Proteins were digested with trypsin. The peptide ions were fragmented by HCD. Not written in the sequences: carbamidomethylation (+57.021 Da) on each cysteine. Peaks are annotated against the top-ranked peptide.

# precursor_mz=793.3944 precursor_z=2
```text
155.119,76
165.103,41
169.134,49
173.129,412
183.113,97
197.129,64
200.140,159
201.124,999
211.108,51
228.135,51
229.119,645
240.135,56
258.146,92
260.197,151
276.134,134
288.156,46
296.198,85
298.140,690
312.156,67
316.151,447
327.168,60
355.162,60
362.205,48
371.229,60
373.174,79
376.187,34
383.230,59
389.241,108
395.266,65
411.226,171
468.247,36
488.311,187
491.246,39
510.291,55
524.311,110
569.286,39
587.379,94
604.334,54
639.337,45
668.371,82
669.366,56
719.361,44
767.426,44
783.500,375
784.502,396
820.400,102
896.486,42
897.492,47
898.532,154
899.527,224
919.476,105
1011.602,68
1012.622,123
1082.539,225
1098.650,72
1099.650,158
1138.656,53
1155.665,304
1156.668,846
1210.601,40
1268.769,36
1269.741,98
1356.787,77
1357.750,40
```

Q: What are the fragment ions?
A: y3 (362.21) | y4 (491.25) | y5 (604.33) | y6 (719.36) | y7 (820.40) | y8 (919.48) | y9 (1082.54) | y10 (1210.60) | b2 (229.12) | b3 (376.19) | b2-H2O (211.11) | a2 (201.12) | internal VTD-H2O (298.14) | internal VTD (316.15)

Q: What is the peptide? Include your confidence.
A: DLFQYVTDLENTK (firm)

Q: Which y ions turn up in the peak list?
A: y3, y4, y5, y6, y7, y8, y9 and y10.

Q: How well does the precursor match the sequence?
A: The calculated value is m/z 793.3909, and the resulting error is +4.5 ppm.

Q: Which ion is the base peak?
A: Ion a2 is the peak at m/z 201.124: the first 2 residues (DL), charge 1+, minus CO.

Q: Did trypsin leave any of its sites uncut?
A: Count: 0.